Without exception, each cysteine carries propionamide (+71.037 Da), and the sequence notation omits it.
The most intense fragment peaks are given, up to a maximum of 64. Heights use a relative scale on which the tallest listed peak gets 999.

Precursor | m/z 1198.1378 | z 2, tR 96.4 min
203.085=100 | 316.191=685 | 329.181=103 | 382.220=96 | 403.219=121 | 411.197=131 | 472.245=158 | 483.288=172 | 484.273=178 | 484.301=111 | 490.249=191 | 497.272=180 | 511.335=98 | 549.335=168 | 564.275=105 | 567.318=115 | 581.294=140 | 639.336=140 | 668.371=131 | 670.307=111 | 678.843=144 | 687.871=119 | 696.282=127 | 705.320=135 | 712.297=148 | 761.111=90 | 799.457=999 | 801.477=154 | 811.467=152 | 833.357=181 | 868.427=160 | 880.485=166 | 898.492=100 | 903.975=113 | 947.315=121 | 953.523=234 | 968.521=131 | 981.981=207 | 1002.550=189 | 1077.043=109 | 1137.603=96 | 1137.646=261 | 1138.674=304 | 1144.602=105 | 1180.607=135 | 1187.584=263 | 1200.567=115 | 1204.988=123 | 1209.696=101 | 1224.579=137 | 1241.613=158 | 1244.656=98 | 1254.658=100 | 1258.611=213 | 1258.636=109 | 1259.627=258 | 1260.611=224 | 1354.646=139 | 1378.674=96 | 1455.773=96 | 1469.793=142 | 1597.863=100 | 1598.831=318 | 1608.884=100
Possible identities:
  NAIAITNISSSDAPLQPLVSSPSL [90%]
PTMs: none | Elemental formula: C104H175N27O37 | Intensity explained: 39% | Bonds covered: 9 of 23 | Source protein: Stromal membrane-associated protein 1 (SMAP1, Q8IYB5) | Protein positions: 132-155 | Protein's organism: Homo sapiens | Measured neutral mass: 2394.261 Da | Specificity: one end was not made by the enzyme
Labelled peaks: 316.191 -> y3 | 403.219 -> y4 | 490.249 -> y5 | 799.457 -> y8 | 1137.646 -> y11 | 483.288 -> b5 | 811.467 -> b8 | 898.492 -> b9 | 1187.584 -> b12 | 1258.636 -> b13 | 472.245 -> y5-H2O | 567.318 -> b6-NH3 | 880.485 -> b9-H2O | 968.521 -> b10-NH3 | 1241.613 -> b13-NH3 | 329.181 -> ITN internal | 484.273 -> PLVSS internal | 549.335 -> PLQPL internal

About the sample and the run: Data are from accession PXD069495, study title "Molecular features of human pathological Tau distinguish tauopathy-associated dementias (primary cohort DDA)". Sampled organism(s): Homo sapiens. Digestion of the proteins employed trypsin. Data acquired on timsTOF Pro.